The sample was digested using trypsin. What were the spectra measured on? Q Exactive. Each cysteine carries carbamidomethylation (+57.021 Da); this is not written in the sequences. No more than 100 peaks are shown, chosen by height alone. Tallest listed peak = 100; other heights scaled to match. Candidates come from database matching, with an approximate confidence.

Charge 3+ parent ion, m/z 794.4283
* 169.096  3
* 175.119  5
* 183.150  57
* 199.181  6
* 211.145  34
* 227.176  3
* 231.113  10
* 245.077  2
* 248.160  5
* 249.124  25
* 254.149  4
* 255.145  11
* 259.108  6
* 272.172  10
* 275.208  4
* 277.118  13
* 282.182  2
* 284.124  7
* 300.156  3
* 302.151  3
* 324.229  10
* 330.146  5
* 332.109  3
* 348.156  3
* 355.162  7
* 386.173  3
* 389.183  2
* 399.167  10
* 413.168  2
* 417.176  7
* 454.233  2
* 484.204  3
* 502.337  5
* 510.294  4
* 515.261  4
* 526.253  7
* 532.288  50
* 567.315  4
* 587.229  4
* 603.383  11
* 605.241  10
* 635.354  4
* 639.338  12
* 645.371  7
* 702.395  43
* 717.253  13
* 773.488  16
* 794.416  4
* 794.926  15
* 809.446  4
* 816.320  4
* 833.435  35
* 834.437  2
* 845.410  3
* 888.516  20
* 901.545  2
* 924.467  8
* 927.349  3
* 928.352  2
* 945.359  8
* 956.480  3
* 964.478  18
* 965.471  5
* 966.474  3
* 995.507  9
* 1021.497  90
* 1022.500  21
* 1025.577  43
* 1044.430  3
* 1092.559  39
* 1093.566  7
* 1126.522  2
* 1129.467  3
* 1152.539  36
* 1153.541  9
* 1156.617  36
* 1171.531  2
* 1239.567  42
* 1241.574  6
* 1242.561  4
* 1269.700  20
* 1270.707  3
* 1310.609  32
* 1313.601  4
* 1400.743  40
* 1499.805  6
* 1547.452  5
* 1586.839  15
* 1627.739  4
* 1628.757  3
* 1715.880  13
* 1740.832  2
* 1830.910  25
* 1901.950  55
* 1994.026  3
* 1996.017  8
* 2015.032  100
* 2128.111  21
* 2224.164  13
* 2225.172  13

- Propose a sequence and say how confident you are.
  GVPILADESVMLMHDAVTGGLKK - confident

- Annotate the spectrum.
  2015.032 y19, 1901.950 y18, 1025.577 y10, 1400.743 y13, 1156.617 y11, 1830.910 y17, 2128.111 y20, 1269.700 y12, 888.516 y9, 773.488 y8, 1586.839 y15, 1715.880 y16, 639.338 int. PILADE, 603.383 y6, 324.229 int. PIL, 1499.805 y14, 502.337 y5, 275.208 y2, 510.294 int. PILAD, 254.149 b3, 635.354 y12²⁺, 332.109 int. DES, 300.156 int. LAD, 1270.707 y12+i
Likely co-fragmented peptide: EFASMGMMGLPYPR [z=2] - 175.119 y1, 272.172 y2, 277.118 b2, 348.156 b3, 532.288 y4, 645.371 y5, 702.395 y6, 833.435 y7, 964.478 y8, 1021.497 y9, 1152.539 y10, 1239.567 y11, 1310.609 y12